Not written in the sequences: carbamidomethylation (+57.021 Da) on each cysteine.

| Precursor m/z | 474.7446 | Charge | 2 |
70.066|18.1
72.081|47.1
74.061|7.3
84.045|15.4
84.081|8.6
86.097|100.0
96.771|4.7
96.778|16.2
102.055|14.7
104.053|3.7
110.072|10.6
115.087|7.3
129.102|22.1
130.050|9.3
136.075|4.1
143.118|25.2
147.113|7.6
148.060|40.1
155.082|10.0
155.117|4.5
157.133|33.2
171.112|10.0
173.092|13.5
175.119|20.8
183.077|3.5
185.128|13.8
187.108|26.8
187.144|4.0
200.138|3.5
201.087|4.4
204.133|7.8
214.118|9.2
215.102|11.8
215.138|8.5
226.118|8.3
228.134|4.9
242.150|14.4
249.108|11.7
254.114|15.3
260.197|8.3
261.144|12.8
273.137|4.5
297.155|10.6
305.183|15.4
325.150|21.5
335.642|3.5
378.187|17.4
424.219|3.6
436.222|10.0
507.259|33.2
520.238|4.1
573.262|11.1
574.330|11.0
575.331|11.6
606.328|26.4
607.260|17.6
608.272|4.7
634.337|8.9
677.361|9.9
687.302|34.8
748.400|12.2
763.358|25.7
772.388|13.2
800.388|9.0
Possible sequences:
* EAAAVAMTGK, 99%
Modified residues: none | Precursor mass error: +0.0 ppm | Share of listed intensity explained: 37% | Cleavages seen: 8 of 9 | Order not fixed by the main ion series: E1-A2
Peak annotations: 72.081 immonium V, 507.259 y5, 187.108 y2-NH3, 606.328 y6, 129.102 y1-H2O, 325.150 b4-H2O, 305.183 y3, 84.045 immonium E-H2O, 254.114 b3-H2O, 102.055 a1, 242.150 int(AAV), 173.092 a2, 748.400 y8, 436.222 y4, 677.361 y7, 214.118 int(AAA), 84.081 immonium K-NH3, 204.133 y2, 147.113 y1, 74.061 immonium T, 201.087 b2, 104.053 immonium M, 424.219 b5-H2O, 183.077 b2-H2O

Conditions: Experimental condition: organism: Synechococcus; treatment: cyanophage infection. Proteins were subjected to digestion with trypsin. Tandem mass spectra were obtained on Q Exactive by means of HCD fragmentation.